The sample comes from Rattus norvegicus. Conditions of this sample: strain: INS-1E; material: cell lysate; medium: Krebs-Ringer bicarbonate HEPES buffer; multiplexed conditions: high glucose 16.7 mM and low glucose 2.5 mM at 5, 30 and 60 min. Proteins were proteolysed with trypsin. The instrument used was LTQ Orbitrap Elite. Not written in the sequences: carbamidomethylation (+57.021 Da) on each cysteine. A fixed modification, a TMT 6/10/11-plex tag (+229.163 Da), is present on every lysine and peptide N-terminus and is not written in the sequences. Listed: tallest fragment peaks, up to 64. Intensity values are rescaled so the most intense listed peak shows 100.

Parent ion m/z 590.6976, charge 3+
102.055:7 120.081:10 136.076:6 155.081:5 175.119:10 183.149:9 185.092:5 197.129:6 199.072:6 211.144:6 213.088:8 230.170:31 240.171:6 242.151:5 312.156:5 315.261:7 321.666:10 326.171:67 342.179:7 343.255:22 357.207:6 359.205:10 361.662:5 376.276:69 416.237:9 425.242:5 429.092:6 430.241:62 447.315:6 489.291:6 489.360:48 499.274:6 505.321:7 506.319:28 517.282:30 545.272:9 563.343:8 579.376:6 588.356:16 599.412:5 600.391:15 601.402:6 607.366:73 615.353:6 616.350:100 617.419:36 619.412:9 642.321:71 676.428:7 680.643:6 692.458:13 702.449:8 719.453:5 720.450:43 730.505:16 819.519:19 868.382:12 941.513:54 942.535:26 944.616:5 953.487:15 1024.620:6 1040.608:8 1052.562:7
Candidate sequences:
- GETVPLDVLQIK, 0.99
Chemical formula: C75[13C]8H142N16[15N]2O23; Protein match: Acylglycerol kinase, mitochondrial (Agk, D3Z9L0); Organism: Rattus norvegicus; Precursor neutral mass: 1769.071 Da; Stretches of unproven order: G1-E2, P5-D7
Annotated peaks:
376.276 → y1+ +K
489.360 → y2+ +I
617.419 → y3+ +Q
730.505 → y4+ +L
416.237 → b2+ +GE
517.282 → b3+ +T
616.350 → b4+ +V
941.513 → b7+ +PLD
599.412 → y3-H2O+
600.391 → y3-NH3+
499.274 → b3-H2O+
489.291 → a3+
588.356 → a4+
326.171 → int. PLD
425.242 → int. VPLD
102.055 → imm E
230.170 → intact tag